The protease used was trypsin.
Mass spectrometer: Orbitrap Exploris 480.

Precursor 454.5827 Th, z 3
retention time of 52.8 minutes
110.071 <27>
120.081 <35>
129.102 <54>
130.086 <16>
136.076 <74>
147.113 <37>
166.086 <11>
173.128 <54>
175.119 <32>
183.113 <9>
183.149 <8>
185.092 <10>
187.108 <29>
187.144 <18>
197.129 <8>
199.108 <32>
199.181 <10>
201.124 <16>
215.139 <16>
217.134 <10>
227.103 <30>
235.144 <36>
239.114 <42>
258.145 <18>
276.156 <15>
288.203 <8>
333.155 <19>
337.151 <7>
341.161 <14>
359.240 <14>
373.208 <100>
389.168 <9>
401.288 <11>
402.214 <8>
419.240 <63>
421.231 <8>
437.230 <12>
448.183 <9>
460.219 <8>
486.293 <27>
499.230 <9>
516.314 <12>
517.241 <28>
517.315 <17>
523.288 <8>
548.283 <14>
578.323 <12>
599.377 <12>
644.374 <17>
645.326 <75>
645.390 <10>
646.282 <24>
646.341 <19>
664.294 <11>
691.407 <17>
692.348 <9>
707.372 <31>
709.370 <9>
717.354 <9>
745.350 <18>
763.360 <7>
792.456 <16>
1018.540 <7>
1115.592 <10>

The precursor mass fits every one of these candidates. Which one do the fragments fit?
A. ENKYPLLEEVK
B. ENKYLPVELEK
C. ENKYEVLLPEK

Answer: C
Matching b and y ions: 1 for A, 2 for B and 8 for C.

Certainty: secure, 99%
Peak assignments: 373.208 -> y3 | 136.076 -> imm Y | 129.102 -> y1-H2O | 147.113 -> y1 | 187.108 -> y3++ | 517.241 -> b4-H2O | 486.293 -> y4 | 646.282 -> b5-H2O | 745.350 -> b6-H2O | 258.145 -> y2-H2O | 130.086 -> y1-NH3 | 276.156 -> y2 | 599.377 -> y5 | 664.294 -> b5 | 763.360 -> b6